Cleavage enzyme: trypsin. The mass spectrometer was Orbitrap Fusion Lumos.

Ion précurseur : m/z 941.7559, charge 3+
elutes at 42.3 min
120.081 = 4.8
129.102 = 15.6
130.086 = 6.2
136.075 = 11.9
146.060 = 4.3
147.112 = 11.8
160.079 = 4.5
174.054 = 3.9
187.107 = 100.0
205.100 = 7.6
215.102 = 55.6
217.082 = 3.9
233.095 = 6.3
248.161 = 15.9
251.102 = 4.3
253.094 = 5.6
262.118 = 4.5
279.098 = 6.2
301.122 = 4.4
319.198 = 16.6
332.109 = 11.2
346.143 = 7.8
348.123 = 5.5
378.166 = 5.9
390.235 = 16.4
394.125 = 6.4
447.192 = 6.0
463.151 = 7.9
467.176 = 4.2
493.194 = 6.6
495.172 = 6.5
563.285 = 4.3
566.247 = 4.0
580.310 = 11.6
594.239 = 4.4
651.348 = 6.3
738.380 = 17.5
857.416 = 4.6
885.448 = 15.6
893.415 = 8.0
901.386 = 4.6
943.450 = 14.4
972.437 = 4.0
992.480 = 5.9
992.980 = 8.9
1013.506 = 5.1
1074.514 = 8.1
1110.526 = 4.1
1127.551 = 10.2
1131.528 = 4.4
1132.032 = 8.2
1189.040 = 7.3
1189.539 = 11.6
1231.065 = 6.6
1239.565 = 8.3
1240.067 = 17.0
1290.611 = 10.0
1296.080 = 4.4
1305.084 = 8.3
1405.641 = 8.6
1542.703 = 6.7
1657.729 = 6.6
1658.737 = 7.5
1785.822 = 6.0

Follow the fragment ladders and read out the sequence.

Charge 3+ and m/z 941.7559 put the neutral mass of the precursor at 2822.246 Da.

y ladder, read from the C-terminal end, beginning with water plus a proton (19.018):
y1 147.112: +128.094 = K
y2 248.161: +101.049 = T
y3 319.198: +71.037 = A
y4 390.235: +71.037 = A
y5 580.310: +190.075 = W(+3.99)
y6 651.348: +71.038 = A
y7 738.380: +87.032 = S
y8 885.448: +147.068 = F
y9 1013.506: +128.058 = Q
y10 1127.551: +114.045 = N
y11 1290.611: +163.060 = Y
y12 1405.641: +115.030 = D
y13 1542.703: +137.062 = H
y14 1657.729: +115.026 = D
y15 1785.822: +128.093 = K
From the final y ion to the whole peptide (MH+): 1037.43 = a gap (residues unknown)

b ladder from the N-terminus, baseline proton = 1.007:
b2 215.102: +214.095 = a gap that may be D + V (this step gives no order)
b3 346.143: +131.041 = M
b4 447.192: +101.049 = T

The complement of y 1785.822 lies 591.25 from b 447.192: a gap (residues unknown)

These steps get as far as <214.095>MT<591.25>KDHDYNQFSAW[Trp->Kynurenin]AATK, leaving the gaps open.

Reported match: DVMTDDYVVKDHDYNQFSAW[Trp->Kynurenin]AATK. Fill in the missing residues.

DV accounts for the 214.095 gap (calc. 214.095).
DDYVV accounts for the 591.25 gap (calc. 591.254).
Whole peptide: calculated 2822.249 Da, measured 2822.246.

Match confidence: 90%
Annotated peaks:
imm F 120.08
y1-H2O 129.10
y1-NH3 130.09
imm Y 136.08
y1 147.11
a2 187.11
int(MT-CO) 205.10
b2 215.10
int(TD) 217.08
int(MT) 233.10
y2 248.16
int(DY-CO) 251.10
int(DH) 253.09
int(AW[Trp->Kynurenin]) 262.12
int(DY) 279.10
y3 319.20
int(TDD) 332.11
b3 346.14
int(MTD) 348.12
int(DYV) 378.17
y4 390.24
int(DDY) 394.13
b4 447.19
int(MTDD) 463.15
int(DDYV) 493.19
int(TDDY) 495.17
y5-NH3 563.29
y5 580.31
y6 651.35
y7 738.38
y8 885.45
y15 2+ 893.42
y17 2+ 992.48
y17 2+ isotope 992.98
y9 1013.51
y10-NH3 1110.53
y10 1127.55
y19 2+ 1131.53
y19 2+ isotope 1132.03
y20 2+ 1189.04
y20 2+ isotope 1189.54
y21 2+ 1239.57
y21 2+ isotope 1240.07
y11 1290.61
y22-H2O 2+ 1296.08
y22 2+ 1305.08
y12 1405.64
y13 1542.70
y14 1657.73
y14 isotope 1658.74
y15 1785.82